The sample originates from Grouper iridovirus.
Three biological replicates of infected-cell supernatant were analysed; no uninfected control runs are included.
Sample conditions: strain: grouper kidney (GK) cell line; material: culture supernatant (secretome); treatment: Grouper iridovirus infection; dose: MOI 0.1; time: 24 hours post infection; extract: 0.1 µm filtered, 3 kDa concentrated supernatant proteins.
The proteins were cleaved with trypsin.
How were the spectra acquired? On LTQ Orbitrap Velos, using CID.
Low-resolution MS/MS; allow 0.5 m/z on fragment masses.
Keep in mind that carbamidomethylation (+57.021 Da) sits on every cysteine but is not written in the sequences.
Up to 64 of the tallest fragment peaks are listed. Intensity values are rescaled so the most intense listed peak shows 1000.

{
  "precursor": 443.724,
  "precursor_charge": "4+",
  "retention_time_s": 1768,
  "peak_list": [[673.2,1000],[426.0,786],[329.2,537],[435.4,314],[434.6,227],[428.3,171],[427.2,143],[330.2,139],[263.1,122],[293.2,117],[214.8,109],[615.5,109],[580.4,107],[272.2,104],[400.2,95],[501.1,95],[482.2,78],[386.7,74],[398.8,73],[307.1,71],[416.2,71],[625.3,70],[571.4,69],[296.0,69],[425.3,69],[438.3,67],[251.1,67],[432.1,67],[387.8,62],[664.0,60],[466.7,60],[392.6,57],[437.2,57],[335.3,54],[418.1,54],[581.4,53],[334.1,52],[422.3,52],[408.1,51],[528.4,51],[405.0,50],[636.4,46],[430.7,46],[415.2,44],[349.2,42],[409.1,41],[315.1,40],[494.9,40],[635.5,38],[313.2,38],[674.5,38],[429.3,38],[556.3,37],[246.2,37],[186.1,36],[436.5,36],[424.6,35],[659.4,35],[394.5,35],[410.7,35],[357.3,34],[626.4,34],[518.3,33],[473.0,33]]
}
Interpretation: GKCGPIGTKGDTGDVGPR
Probability: 99%
Modifications: only the fixed ones; Elemental formula: C72H122N24O26S; Monoisotopic mass: 1770.8683 Da; From protein: Collagen-like protein (GIV63, Q5GAF3); Residues: 224-241; Species: Grouper iridovirus
Identified fragments: b2 186.1; y4^2 214.8; y2 272.2; y3 329.2; y4 428.3; y4 M+1 429.3; b16^3 or y10^2 501.1; y12^2 580.4; b13^2 615.5; b14^2 673.2